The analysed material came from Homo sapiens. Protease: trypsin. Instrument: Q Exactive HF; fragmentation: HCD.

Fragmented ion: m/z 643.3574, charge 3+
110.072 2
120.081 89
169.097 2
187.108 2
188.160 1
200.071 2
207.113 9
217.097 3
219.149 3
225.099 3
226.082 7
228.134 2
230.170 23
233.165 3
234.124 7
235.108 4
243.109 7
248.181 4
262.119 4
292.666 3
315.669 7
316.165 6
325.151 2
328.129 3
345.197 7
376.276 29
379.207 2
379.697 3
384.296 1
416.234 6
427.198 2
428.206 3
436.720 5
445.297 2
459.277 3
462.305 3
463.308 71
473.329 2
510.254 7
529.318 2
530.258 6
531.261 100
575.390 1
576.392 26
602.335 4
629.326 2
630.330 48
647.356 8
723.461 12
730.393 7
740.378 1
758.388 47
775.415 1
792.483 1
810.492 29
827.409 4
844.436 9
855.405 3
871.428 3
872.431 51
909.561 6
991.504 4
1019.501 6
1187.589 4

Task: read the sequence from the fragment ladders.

Since the precursor at m/z 643.3574 has charge 3+, its neutral mass is 1927.050 Da.

The y ladder begins at 19.018 (water plus a proton) and is read from the C-terminus:
y1 376.276: +357.258 = K(+229.16)
y2 463.308: +87.032 = S
y3 576.392: +113.084 = L/I
y4 723.461: +147.069 = F
y5 810.492: +87.031 = S
y6 909.561: +99.069 = V
Delta mass, final y ion to intact peptide (MH+): 1018.50 = an unassigned stretch

From the N-terminus, the b series, with one proton (1.007) as its origin:
b1 345.197: +344.190 = D with the terminal +229.16
b2 416.234: +71.037 = A
b3 531.261: +115.027 = D
b4 630.330: +99.069 = V
b5 758.388: +128.058 = Q
b6 872.431: +114.043 = N
b7 1019.501: +147.070 = F

It matches [+229.1629]-DADVQNFVSFISK[+229.1629], which is 1927.046 Da by calculation. The mass differences alone cannot distinguish L from I.

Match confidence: almost certain, 99%
Ions assigned: 120.081 (F immonium); 169.097 (internal VS-18); 187.108 (internal VS); 207.113 (internal SF-28); 217.097 (internal SF-18); 228.134 (internal VQ); 230.170 (whole tag); 234.124 (internal NF-28); 235.108 (internal SF); 243.109 (internal QN); 262.119 (internal NF); 345.197 (b_1); 376.276 (y_1); 416.234 (b_2); 445.297 (y_2-18); 463.308 (y_2); 531.261 (b_3); 576.392 (y_3); 602.335 (a_4); 630.330 (b_4); 723.461 (y_4); 730.393 (a_5); 740.378 (b_5-18); 758.388 (b_5); 792.483 (y_5-18); 810.492 (y_5); 844.436 (a_6); 855.405 (b_6-17); 872.431 (b_6); 909.561 (y_6); 991.504 (a_7); 1019.501 (b_7); 1187.589 (b_9-18)